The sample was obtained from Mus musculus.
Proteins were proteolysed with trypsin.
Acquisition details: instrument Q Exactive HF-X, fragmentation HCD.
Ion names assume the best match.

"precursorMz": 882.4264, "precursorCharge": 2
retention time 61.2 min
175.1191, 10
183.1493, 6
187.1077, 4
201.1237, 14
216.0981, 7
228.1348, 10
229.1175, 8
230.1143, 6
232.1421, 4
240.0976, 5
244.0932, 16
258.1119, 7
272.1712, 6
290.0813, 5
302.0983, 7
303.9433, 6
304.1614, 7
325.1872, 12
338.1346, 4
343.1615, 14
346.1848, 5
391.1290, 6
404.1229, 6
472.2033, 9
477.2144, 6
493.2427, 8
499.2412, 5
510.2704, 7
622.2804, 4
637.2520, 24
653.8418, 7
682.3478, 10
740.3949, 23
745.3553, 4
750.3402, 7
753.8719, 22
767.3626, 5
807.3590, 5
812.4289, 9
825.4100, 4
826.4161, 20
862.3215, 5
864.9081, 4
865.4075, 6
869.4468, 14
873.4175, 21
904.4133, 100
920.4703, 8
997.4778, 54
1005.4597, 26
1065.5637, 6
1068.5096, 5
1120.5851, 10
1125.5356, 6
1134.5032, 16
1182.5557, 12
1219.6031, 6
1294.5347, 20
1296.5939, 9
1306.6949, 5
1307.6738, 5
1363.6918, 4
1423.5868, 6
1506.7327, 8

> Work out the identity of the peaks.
{"175.1191": "y1", "304.1614": "y2", "740.3949": "y6", "997.4778": "y8", "499.2412": "y8++", "1068.5096": "y9", "1125.5356": "y10", "1182.5557": "y11", "1296.5939": "y12", "1506.7327": "y14", "753.8719": "y14++", "258.1119": "b2", "767.3626": "b8", "745.3553": "y14-NH3++", "240.0976": "b2-H2O", "338.1346": "b3-NH3", "622.2804": "b6-NH3", "750.3402": "b8-NH3", "230.1143": "a2", "873.4175": "parent-H2O++", "325.1872": "int. PLN", "510.2704": "int. PLNGGA"}

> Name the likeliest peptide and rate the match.
- QEPLNGGAPC(cam)PPLEER (prob. 99%)
Probable second peptide in the scan: DINEC(cam)ETPGIC(cam)MNGR/2 at m/z 883.37, with b2 229.1175, y2 232.1421, b3 343.1615, y3 346.1848, b4 472.2033, y5 637.2520, y7 807.3590, b7 862.3215, y8 904.4133, y9 1005.4597, y10 1134.5032, y11 1294.5347